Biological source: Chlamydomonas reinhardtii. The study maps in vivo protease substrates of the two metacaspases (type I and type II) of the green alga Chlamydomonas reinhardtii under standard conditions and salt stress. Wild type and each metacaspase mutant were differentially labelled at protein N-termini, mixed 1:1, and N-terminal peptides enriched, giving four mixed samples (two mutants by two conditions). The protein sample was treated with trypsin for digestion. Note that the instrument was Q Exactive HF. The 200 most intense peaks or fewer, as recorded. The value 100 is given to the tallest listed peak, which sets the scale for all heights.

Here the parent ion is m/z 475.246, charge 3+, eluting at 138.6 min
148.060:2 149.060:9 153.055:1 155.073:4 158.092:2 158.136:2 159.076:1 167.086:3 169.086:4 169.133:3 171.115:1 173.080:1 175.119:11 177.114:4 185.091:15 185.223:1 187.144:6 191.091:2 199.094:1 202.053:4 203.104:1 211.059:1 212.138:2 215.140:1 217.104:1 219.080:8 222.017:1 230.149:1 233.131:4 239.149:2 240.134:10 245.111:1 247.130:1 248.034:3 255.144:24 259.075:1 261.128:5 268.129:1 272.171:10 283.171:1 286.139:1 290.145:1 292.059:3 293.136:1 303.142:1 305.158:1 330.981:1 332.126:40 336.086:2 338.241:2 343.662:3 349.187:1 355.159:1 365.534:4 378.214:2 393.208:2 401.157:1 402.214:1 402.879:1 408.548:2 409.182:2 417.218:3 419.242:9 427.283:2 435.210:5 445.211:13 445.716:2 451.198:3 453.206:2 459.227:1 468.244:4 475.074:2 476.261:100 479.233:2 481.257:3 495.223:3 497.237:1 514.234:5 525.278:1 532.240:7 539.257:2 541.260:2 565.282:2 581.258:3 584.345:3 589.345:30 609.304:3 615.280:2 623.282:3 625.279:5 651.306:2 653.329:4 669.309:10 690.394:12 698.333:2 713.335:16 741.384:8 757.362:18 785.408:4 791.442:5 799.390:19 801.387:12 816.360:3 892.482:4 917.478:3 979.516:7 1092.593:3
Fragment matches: 175.119 -> y1 +R; 272.171 -> y2 +P; 419.242 -> y3 +F; 589.345 -> y5 +IG; 690.394 -> y6 +T; 791.442 -> y7 +T; 892.482 -> y8 +T; 979.516 -> y9 +S; 1092.593 -> y10 +L; 185.091 -> b2 +[+42.0106]-AA; 332.126 -> b3 +M[+15.9949]; 445.211 -> b4 +L; 532.240 -> b5 +S; 158.092 -> y1-NH3; 255.144 -> y2-NH3; 402.214 -> y3-NH3; 459.227 -> y4-NH3; 481.257 -> y9-H2O(2+); 268.129 -> b3-CH4SO; 468.244 -> b5-CH4SO; 514.234 -> b5-H2O; 615.280 -> b6-H2O; 417.218 -> a4; 187.144 -> int(TI-CO); 203.104 -> int(TT); 215.140 -> int(TI); 219.080 -> int(AM[+15.9949]); 233.131 -> int(M[+15.9949]L-CO); 261.128 -> int(M[+15.9949]L)
Leading candidate: [+42.0106]-AAM[+15.9949]LSTTTIGFPR
Certainty: 99%
Mods: acetylation on the N-terminus and oxidation on M3 | Molecular formula: C62H102N16O20S | Calculated mass: 1422.7177 Da | Intensity explained: 41% | Protein match: 5-methyltetrahydropteroyltriglutamate--homocysteine S-methyltransferase (CHLRE_03g180750v5, A8JH37) | Species: Chlamydomonas reinhardtii